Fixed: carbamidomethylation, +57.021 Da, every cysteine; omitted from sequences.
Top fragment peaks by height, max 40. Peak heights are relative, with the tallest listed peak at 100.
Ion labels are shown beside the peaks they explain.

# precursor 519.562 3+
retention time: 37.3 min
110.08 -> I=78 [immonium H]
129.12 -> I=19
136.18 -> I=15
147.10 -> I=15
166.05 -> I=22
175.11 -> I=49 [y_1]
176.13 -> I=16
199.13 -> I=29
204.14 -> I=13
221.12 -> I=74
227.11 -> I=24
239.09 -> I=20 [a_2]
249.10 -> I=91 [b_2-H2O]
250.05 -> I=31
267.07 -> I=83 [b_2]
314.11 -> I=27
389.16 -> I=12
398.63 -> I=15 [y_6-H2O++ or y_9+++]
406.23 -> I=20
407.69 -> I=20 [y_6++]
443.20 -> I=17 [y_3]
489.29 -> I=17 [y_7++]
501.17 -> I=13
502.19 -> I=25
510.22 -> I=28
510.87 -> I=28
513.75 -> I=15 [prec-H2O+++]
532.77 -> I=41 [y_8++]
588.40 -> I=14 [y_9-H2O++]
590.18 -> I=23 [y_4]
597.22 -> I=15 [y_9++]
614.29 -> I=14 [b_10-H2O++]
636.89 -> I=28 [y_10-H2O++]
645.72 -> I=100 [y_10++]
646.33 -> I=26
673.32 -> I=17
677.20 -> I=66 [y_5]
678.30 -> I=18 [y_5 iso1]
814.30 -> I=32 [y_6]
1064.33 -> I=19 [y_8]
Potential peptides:
1. EHPESYHSFMHR (confidence 99%)
Chemical formula: C68H93N21O20S

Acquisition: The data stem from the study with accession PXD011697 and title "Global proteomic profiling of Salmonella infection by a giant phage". Source organism: Salmonella phage SPN3US. For digestion, trypsin was used. The instrument was Orbitrap Fusion Lumos. Fragments were measured at unit resolution, so match them within 0.5 m/z.